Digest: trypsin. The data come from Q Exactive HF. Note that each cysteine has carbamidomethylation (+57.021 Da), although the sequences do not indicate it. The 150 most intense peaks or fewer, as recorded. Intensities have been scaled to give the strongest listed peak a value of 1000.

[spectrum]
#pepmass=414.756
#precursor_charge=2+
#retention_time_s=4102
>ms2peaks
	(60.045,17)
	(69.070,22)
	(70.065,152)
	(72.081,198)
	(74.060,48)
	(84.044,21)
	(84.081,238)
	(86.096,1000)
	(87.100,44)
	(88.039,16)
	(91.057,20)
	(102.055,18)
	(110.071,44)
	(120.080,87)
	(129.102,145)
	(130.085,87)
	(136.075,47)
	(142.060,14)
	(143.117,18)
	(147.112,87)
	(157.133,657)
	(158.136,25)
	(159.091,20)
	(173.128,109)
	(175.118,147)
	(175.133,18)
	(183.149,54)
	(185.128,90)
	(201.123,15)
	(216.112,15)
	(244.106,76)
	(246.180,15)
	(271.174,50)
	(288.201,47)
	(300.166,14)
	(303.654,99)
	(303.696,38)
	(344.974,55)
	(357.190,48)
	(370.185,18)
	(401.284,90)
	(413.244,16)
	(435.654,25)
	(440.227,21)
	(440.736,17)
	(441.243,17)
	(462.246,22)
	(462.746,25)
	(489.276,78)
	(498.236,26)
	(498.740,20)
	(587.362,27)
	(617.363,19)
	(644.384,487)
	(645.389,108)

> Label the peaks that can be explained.
175.12 = y1 | 288.20 = y2 | 401.28 = y3 | 587.36 = y4 | 644.38 = y5 | 185.13 = b2 | 271.17 = y2-NH3 | 157.13 = a2 | 216.11 = internal GW-CO | 244.11 = internal GW | 357.19 = internal IGW | 86.10 = imm(L/I) | 159.09 = imm(W) | 87.10 = imm(L/I) M+1 | 158.14 = a2 M+1 | 645.39 = y5 M+1

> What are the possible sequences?
AIGWILR - 99%